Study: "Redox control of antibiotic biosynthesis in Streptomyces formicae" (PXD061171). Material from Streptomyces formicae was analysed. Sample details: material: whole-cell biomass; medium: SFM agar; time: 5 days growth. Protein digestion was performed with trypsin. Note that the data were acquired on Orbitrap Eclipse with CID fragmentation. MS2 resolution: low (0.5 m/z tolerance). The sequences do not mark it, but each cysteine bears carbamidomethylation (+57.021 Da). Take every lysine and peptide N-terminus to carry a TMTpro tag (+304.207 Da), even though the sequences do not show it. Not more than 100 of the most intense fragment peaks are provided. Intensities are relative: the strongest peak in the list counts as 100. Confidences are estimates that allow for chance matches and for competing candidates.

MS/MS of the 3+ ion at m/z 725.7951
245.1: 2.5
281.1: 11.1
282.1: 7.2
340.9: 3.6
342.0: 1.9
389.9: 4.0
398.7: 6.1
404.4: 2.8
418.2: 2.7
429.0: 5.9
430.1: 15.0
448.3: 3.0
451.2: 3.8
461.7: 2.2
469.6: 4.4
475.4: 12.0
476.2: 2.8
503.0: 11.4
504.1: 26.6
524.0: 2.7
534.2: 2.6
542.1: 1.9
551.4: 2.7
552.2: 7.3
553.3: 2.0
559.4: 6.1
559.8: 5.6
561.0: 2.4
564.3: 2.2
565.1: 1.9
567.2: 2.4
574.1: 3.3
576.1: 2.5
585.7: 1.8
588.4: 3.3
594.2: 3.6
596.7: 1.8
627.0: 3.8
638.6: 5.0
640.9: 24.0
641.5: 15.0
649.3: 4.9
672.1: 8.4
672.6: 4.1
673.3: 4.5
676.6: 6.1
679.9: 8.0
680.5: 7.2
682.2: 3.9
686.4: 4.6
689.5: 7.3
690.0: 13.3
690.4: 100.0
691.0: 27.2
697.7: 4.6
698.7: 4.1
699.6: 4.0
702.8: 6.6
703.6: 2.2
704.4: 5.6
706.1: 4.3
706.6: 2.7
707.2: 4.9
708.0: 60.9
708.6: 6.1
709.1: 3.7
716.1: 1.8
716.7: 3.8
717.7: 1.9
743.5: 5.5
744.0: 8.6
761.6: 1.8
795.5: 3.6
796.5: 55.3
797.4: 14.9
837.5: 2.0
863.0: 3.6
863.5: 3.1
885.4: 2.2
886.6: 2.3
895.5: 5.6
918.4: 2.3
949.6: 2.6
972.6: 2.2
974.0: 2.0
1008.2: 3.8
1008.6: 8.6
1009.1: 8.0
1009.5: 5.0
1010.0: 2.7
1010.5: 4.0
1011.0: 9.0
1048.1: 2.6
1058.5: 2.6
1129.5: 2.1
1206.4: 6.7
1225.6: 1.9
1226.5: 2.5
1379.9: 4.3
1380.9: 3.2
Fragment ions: 451.2: y1 +K, 552.2: y2 +T, 796.5: y4 +PF, 895.5: y5 +V, 448.3: y5++, 1058.5: y6 +Y, 1129.5: y7 +A, 886.6: y10++ +KLP, 404.4: b1 +V, 949.6: b3 +KL, 475.4: b3++, 559.4: b5++ +PA, 640.9: b6++ +Y, 1379.9: b7 +V, 690.4: b7++, 863.0: b10++ +PFT, 553.3: y2 iso1, 797.4: y4 iso1, 1380.9: b7 iso1
Plausible peptides:
1. VKLPAYVPFTK | 99%
PTMs: only the fixed ones; Formula: C87[13C]21H174N16[15N]6O23; Monoisotopic mass: 2174.3649 Da; Precursor mass error: -0.6 ppm; Share of listed intensity explained: 35%; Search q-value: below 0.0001; Source protein: Uncharacterized protein (KY5_7411, A0A291QL43); Protein positions: 43-53; Protein's organism: Streptomyces formicae